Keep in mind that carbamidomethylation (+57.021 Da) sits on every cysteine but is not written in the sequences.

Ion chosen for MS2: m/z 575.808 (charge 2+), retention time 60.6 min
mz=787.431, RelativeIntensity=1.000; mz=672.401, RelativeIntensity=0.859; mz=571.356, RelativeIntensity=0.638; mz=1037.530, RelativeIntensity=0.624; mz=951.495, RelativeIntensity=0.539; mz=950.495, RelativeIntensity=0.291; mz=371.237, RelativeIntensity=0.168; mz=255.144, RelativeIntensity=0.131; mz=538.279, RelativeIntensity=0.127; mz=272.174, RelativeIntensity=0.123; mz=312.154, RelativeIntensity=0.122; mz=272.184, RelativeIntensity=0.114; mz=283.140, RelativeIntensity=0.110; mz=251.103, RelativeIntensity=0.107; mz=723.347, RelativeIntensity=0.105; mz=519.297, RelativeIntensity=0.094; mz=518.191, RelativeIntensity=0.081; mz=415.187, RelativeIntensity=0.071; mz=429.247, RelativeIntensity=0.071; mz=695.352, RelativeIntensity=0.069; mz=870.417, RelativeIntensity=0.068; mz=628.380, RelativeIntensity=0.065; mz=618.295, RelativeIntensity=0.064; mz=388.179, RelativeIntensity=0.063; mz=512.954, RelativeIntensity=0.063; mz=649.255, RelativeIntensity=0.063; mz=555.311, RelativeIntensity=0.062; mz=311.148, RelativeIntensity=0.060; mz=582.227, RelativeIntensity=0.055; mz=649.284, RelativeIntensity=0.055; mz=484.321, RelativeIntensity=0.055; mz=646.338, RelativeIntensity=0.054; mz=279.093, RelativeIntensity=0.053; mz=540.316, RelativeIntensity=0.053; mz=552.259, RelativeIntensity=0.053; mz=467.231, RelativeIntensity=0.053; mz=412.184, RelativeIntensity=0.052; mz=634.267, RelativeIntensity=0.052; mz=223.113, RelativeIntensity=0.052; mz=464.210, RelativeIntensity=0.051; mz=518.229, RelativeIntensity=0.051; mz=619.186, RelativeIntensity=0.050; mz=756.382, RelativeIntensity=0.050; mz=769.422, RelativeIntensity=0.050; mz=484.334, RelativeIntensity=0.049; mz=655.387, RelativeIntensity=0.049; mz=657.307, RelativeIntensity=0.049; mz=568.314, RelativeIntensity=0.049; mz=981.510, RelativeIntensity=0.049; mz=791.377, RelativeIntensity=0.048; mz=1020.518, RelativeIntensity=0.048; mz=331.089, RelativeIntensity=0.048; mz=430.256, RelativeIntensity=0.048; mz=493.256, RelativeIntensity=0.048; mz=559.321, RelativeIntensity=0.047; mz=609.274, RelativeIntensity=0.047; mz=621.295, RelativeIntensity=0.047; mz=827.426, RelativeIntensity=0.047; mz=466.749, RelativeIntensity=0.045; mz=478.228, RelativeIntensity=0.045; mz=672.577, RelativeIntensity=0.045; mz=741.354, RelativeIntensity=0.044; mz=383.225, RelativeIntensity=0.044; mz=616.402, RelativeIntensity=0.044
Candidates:
1) LSYDTSIVPR	very strong, 99%
Modified residues: none
Formula: C51H83N13O17
Backbone bonds with an ion: 8 of 9
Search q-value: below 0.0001
Order not fixed by the main ion series: P9-R10
Peak identities: 251.103 is int SY | 255.144 is y2-NH3 | 272.174 is y2 | 371.237 is y3 | 466.749 is y8-H2O 2+ | 467.231 is y8-NH3 2+ | 484.321 is y4 | 571.356 is y5 | 649.284 is b6-H2O | 655.387 is y6-NH3 | 672.401 is y6 | 769.422 is y7-H2O | 787.431 is y7 | 950.495 is y8 | 1020.518 is y9-NH3 | 1037.530 is y9

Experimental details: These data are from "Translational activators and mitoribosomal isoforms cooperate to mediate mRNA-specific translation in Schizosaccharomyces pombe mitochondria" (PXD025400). The sample material stems from Schizosaccharomyces pombe 927. Sample conditions: material: mitochondria; extract: anti-cMyc immunoprecipitate. The protein sample was treated with trypsin for digestion. Recorded on timsTOF Pro.